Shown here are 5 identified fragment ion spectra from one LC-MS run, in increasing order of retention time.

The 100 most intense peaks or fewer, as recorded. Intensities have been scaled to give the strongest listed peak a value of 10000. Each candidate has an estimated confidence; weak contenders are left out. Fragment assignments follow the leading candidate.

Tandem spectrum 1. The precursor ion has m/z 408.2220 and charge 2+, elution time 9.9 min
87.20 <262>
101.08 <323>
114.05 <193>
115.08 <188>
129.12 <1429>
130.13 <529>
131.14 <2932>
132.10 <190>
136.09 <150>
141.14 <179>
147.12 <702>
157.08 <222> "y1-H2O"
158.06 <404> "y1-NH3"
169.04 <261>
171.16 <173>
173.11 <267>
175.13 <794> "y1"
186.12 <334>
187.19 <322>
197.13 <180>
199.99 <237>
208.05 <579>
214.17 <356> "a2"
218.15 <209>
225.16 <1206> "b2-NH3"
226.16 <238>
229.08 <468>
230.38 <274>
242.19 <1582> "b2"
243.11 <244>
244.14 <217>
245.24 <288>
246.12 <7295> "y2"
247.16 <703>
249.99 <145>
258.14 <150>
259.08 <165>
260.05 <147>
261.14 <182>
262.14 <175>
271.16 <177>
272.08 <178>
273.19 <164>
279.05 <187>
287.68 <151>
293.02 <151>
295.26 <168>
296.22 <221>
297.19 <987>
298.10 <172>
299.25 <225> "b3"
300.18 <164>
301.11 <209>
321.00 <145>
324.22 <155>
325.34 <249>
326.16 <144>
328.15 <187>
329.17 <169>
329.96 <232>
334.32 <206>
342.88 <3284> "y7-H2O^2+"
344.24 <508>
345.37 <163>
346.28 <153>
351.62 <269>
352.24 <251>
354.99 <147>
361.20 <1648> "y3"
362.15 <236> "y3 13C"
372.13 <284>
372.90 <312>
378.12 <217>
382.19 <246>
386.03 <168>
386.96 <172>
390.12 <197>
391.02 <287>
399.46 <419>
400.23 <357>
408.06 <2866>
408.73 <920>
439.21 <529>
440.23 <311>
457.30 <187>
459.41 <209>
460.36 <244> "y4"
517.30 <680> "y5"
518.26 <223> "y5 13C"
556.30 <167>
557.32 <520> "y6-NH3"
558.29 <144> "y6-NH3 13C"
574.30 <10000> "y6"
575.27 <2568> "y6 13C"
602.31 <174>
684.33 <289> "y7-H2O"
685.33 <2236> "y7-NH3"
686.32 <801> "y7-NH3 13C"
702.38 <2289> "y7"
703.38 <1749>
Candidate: IQGGVDAR
Confidence: very strong
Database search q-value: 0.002
Protein: Protein translocase subunit SecD (secD, B8I6M6)
Species: Ruminiclostridium cellulolyticum
Precursor neutral mass: 814.429 Da

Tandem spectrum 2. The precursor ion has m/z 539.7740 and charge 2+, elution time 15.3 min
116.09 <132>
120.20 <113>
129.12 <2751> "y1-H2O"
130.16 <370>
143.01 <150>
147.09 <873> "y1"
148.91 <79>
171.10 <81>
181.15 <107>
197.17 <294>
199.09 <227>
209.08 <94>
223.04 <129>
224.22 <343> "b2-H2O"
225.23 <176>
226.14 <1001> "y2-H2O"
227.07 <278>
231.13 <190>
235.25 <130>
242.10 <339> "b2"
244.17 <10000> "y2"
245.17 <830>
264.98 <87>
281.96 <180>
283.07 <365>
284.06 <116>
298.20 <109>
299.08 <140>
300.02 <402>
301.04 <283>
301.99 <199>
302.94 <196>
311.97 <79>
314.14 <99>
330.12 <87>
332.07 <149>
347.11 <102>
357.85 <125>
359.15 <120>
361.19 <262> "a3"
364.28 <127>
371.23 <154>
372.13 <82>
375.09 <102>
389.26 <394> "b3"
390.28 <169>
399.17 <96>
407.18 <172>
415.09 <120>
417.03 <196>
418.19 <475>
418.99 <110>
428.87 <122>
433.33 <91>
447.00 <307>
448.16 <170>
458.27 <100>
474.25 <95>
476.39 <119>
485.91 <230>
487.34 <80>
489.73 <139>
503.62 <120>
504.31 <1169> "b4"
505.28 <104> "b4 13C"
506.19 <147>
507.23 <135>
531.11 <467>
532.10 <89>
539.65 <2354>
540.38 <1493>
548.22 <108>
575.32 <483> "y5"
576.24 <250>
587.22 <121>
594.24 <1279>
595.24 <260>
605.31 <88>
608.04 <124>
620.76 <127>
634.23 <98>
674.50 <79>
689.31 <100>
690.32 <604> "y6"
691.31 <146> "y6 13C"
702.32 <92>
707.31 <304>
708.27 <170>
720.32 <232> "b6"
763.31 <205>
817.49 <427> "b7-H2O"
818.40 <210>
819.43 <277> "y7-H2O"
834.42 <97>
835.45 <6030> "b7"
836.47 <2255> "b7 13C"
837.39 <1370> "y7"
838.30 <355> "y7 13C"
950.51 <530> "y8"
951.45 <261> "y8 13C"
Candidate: KLFN(deam)TDDPK
Confidence: very strong
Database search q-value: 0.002
Protein: Extracellular solute-binding protein family 1 (Ccel_2112, B8I424)
Species: Ruminiclostridium cellulolyticum
Precursor neutral mass: 1077.533 Da

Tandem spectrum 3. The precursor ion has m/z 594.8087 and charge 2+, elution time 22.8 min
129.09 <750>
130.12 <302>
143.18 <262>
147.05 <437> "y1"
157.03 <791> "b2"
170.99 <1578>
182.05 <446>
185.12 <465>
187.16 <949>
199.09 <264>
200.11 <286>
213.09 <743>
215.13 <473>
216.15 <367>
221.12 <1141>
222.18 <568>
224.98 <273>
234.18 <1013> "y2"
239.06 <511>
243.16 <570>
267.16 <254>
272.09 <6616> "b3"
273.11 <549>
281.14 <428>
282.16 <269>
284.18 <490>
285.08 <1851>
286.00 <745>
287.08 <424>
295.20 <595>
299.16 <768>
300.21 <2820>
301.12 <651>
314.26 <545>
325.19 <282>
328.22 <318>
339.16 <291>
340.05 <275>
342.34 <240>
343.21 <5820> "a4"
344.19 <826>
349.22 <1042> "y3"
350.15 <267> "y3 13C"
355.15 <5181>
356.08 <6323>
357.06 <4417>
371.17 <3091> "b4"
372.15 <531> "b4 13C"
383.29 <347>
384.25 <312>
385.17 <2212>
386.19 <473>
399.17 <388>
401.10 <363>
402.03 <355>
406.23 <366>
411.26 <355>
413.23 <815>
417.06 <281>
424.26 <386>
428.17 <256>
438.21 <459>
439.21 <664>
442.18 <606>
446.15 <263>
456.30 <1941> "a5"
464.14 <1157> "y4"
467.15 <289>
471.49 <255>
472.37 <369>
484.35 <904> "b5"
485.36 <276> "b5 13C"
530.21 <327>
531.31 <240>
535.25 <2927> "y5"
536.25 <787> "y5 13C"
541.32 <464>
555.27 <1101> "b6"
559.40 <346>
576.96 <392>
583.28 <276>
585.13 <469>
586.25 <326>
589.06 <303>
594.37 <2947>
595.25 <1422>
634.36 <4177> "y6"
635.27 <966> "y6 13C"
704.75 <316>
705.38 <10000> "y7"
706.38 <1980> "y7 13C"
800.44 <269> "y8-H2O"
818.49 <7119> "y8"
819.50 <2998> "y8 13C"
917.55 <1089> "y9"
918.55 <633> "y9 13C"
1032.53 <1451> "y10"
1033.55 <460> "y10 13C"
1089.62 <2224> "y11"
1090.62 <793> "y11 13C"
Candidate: VGDVIAVADN(deam)SK
Confidence: very strong
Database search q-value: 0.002
Protein: Small ribosomal subunit protein uS4 (rpsD, B8I807)
Species: Ruminiclostridium cellulolyticum
Precursor neutral mass: 1187.603 Da

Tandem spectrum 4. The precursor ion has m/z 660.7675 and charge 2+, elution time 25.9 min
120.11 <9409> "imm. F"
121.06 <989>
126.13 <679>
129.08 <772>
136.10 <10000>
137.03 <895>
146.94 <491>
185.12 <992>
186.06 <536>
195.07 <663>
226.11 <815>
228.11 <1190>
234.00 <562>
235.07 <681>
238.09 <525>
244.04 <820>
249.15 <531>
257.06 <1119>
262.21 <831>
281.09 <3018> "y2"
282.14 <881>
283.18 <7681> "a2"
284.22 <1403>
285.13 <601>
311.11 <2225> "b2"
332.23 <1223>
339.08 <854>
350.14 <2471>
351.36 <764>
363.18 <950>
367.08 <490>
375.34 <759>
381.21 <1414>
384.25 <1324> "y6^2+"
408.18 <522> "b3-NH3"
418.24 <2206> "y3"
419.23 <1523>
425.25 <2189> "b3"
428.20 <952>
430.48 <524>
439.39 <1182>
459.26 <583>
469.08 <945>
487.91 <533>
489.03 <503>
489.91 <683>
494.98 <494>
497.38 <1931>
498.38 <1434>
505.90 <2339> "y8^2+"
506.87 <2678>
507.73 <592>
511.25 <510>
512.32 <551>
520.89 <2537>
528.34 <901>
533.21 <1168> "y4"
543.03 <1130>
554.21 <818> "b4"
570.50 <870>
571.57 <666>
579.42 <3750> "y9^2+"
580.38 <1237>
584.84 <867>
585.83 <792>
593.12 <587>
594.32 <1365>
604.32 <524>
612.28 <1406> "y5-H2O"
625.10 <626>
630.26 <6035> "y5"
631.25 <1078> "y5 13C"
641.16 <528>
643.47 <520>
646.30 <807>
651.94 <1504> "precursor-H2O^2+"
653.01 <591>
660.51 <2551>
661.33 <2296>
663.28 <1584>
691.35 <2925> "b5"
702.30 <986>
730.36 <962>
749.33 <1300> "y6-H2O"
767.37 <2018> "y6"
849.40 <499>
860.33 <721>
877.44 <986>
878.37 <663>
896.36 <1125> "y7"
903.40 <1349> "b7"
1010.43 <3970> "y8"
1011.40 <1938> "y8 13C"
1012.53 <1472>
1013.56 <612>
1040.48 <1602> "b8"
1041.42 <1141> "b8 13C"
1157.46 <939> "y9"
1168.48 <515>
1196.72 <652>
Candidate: YFNEHPDHFD
Confidence: very strong
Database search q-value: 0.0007
Protein: Fructose-bisphosphate aldolase (Ccel_2222, B8I4R0)
Species: Ruminiclostridium cellulolyticum
Precursor neutral mass: 1319.520 Da

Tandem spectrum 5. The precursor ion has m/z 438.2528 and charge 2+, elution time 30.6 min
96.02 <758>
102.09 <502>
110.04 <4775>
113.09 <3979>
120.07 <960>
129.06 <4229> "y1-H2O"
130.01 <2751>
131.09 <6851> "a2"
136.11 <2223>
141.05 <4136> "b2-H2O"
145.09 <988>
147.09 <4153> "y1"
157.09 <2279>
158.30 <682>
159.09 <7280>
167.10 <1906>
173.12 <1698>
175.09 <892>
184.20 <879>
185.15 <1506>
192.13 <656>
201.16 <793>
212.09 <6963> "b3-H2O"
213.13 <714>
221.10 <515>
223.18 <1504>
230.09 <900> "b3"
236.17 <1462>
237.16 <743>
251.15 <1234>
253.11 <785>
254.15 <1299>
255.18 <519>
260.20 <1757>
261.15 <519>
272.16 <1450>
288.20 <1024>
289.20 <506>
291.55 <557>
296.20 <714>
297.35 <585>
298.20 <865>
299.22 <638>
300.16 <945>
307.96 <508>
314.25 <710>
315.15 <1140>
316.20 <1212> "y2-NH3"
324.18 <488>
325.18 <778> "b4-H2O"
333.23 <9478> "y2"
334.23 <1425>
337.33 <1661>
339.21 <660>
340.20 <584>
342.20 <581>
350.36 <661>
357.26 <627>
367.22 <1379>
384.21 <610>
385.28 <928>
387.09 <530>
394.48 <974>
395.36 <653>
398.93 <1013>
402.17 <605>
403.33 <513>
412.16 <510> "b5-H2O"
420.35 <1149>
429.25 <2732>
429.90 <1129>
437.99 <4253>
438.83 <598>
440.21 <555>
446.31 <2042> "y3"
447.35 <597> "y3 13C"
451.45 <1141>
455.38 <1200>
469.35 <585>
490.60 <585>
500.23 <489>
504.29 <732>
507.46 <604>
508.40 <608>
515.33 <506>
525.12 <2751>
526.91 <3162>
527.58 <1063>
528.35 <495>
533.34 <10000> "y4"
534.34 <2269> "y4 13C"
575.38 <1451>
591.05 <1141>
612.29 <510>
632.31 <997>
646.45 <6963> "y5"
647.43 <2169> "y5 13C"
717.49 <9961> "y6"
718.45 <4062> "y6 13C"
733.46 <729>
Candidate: GTALSIWK
Confidence: very strong
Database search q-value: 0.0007
Protein: Extracellular solute-binding protein family 1 (Ccel_2112, B8I424)
Species: Ruminiclostridium cellulolyticum
Precursor neutral mass: 874.491 Da

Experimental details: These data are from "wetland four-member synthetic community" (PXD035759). Cell pellets lysed in SDS/DTT buffer at 60 °C, TCA/acetone precipitation, filter-aided sample preparation with Trypsin/LysC digestion; 2D-LC-MS/MS, label-free, on an Orbitrap instrument. The sample: organism: Ruminiclostridium cellulolyticum + Desulfovibrio vulgaris + Methanospirillum hungatei + Methanosaeta concilii; strain: H10 + Hildenborough + JF-1 + GP6; material: cells (quad-culture cell pellet); medium: modified VM medium with 10 g/L cellulose. Proteins were proteolysed with trypsin. How were the spectra acquired? On LTQ Orbitrap Elite, using HCD. MS2 resolution: low (0.5 m/z tolerance).